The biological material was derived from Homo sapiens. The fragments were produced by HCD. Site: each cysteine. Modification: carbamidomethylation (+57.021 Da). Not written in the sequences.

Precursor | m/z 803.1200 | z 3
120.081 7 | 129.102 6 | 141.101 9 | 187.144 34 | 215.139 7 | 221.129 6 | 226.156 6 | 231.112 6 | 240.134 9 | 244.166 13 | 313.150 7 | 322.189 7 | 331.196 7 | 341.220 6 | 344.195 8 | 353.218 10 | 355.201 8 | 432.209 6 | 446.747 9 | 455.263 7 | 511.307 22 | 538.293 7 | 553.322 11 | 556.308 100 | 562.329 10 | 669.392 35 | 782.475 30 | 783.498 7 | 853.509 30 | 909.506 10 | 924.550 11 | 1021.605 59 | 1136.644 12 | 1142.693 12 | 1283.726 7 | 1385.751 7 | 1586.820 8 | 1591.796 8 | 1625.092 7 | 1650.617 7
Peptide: LIEKLQANLTFDPAALLPGASPK - 90%
Monoisotopic mass: 2406.3522 Da | Intensity explained: 72% | Cleavages seen: 9 of 22 | Organism: Homo sapiens | Order not fixed by the main ion series: L1-F11, P18-A20, P22-K23
Peak assignments:
imm(F) 120.081
y1-H2O 129.102
LT-CO internal 187.144
LT internal 215.139
y5-H2O^2 221.129
y2-H2O 226.156
PAA internal 240.134
y2 244.166
PGAS internal 313.150
y3 331.196
PAAL internal 353.218
y11^2 511.307
y6-H2O 538.293
y6 556.308
y7 669.392
y8 782.475
y9 853.509
y10 924.550
y11 1021.605
y12 1136.644